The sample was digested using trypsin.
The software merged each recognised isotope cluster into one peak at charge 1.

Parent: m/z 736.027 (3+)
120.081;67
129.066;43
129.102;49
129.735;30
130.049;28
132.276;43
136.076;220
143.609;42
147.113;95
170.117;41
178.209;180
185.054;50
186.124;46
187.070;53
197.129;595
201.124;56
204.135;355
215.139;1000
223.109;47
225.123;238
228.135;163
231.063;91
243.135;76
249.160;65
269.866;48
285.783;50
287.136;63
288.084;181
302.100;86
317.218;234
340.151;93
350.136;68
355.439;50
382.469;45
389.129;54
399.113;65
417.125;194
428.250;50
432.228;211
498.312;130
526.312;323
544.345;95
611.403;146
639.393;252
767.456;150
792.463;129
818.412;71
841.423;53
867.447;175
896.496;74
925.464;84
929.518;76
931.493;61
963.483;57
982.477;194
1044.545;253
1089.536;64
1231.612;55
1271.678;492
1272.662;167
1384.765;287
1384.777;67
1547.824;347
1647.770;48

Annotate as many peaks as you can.
imm F (120.081) | y1-H2O (129.102) | imm Y (136.076) | y1 (147.113) | y2-H2O (186.124) | internal GE (187.070) | internal TV (201.124) | y2 (204.135) | a2 (215.139) | b2-H2O (225.123) | internal LN (228.135) | internal DD (231.063) | b2 (243.135) | internal DDG (288.084) | internal DGE (302.100) | y3 (317.218) | b3-H2O (340.151) | internal GEY (350.136) | internal DDGE (417.125) | y4-NH3 (428.250) | y5 (544.345) | y7 (792.463) | y15²⁺ (867.447) | y8 (929.518) | y17²⁺ (982.477) | y9 (1044.545) | y11 (1271.678) | y12 (1384.765) | y13 (1547.824)

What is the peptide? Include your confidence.
EIDDGEYLNLDHFTVQLGK
How sure: confident
Runners-up: none

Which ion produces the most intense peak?
That's a2 at m/z 215.139, in other words the first 2 residues (EI), charge 1+, minus CO.

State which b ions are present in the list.
b2.

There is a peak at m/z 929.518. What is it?
The signal at m/z 929.518 corresponds to y8, namely the last 8 residues (HFTVQLGK), charge 1+.

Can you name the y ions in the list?
y1, y2, y3, y5, y7, y8, y9, y11, y12, y13, y15 and y17.